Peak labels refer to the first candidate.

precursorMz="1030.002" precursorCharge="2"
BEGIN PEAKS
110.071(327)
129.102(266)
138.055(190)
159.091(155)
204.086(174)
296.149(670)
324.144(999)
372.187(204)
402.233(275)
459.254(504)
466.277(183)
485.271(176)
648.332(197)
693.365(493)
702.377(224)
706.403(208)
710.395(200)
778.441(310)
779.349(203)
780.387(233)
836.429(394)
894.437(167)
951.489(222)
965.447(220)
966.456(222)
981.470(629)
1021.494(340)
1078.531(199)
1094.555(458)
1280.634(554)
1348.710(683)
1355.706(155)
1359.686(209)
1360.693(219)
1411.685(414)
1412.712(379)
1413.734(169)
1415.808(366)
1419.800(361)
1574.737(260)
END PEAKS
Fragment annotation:
y(4): 402.233
y(5): 459.254
y(7): 693.365
y(9): 894.437
y(10): 981.470
y(11): 1094.555
y(12): 1280.634
y(13): 1411.685
y(14): 1574.737
b(3): 372.187
b(4): 485.271
b(5): 648.332
b(7): 965.447
b(8): 1078.531
y(1)-H2O: 129.102
precursor-NH3++: 1021.494
imm. H: 110.071
imm. W: 159.091
b(7) iso1: 966.456
Proposed peptide: KQDLYMWLSNSPHGPSAK, probability 99%
Chemical formula: C92H139N25O27S; Matched intensity: 47%; Bond coverage: 10 of 17; Protein match: Ribosome biogenesis protein BRX1 homolog (BRIX1, Q8TDN6); Taxon: Homo sapiens; Observed mass: 2057.989 Da

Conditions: The sample was taken from Homo sapiens. The proteins were cleaved with trypsin. Fragmentation: HCD.